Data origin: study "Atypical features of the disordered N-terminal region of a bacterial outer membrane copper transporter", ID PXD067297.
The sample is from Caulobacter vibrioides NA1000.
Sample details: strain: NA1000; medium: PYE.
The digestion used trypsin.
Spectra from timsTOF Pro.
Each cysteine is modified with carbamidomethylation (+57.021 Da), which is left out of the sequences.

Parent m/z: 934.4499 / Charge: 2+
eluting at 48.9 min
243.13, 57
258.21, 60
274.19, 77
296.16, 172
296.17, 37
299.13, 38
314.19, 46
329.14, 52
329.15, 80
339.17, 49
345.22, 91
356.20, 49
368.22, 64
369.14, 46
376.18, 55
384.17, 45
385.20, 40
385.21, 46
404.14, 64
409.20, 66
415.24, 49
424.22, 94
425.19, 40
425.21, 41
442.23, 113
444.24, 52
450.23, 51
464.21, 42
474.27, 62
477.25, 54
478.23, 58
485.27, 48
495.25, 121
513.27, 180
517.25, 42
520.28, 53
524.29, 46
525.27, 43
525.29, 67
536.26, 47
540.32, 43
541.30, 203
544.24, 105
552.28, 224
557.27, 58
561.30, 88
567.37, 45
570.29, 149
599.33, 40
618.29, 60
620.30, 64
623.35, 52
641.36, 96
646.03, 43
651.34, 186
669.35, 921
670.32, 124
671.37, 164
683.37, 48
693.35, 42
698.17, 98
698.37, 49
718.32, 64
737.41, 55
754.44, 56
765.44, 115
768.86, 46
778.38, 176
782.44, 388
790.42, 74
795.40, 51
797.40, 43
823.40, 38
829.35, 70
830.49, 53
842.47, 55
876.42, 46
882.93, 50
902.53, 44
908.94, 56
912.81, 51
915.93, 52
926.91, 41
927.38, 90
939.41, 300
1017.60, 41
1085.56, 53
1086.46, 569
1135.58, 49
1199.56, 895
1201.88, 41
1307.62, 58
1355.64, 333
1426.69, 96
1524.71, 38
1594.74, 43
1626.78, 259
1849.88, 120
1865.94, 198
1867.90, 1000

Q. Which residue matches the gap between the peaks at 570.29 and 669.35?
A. With a residue mass of 99.07, valine (V) matches the gap of 99.06.

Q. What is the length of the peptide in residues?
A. It contains 17 residues.

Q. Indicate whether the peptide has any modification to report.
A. No, there is none to report.

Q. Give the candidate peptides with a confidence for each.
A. ELAQAGVIFCSMSEAVR
Est. probability: 0.99

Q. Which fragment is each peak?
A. 1867.90 is p; 669.35 is b7; 1199.56 is y10; 1086.46 is y9; 782.44 is b8; 1355.64 is y12; 939.41 is y8; 552.28 is b6-18; 651.34 is b7-18; 513.27 is b5; 296.16 is b3-18; 570.29 is b6; 495.25 is b5-18; 442.23 is b4; 641.36 is a7; 1426.69 is y13; 424.22 is b4-18; 345.22 is y3; 561.30 is y5; 274.19 is y2; 474.27 is y4; 1307.62 is b12; 243.13 is b2; 768.86 is y14-18^2+; 1594.74 is b15; 425.21 is b4-17

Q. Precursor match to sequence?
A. The theoretical value, m/z 934.4557, yields a relative error of -6.2 ppm.

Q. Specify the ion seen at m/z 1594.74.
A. The peak at m/z 1594.74 belongs to b15, i.e. the first 15 residues (ELAQAGVIFCSMSEA), charge 1+.

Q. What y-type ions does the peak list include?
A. y2, y3, y4, y5, y8, y9, y10, y12 and y13.